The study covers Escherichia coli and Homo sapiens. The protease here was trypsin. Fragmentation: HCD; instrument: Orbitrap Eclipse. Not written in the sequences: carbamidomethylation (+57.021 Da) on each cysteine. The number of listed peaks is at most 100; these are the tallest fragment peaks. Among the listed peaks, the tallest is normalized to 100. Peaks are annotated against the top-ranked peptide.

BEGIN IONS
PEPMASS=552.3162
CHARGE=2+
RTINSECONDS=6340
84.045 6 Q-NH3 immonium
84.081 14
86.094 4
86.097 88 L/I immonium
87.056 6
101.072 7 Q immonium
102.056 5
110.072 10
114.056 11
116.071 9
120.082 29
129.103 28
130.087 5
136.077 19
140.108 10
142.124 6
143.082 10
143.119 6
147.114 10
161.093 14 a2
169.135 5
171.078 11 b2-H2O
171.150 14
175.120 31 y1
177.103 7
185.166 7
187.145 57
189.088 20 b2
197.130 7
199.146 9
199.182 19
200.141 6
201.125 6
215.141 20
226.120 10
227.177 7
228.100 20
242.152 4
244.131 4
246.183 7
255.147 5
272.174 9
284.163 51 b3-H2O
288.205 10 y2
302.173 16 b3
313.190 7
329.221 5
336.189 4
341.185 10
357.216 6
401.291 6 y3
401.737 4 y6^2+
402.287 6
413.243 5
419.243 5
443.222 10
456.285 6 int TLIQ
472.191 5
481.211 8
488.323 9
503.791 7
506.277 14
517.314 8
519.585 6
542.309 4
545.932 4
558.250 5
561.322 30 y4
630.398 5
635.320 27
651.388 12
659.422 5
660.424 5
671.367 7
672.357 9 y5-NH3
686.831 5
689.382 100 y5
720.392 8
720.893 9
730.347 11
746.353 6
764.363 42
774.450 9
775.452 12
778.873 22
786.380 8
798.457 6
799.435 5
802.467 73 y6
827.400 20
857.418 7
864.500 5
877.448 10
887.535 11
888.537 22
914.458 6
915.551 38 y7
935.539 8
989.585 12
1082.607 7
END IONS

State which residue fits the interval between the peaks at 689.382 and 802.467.
For a gap of 113.085, the match is leucine or isoleucine (L/I), with residue mass 113.084.

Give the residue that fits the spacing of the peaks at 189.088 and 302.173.
The residue mass of leucine or isoleucine (L/I) is 113.084, which matches the gap of 113.085.

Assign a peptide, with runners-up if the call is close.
{"STLIQCLIR": "firm"}
Probably co-isolated: VVVSGLPPSGSWQDLKDHMR/4 at m/z 552.79, with 199.15 b2; 443.22 y3; 558.25 y4; 799.44 y6; 914.46 y7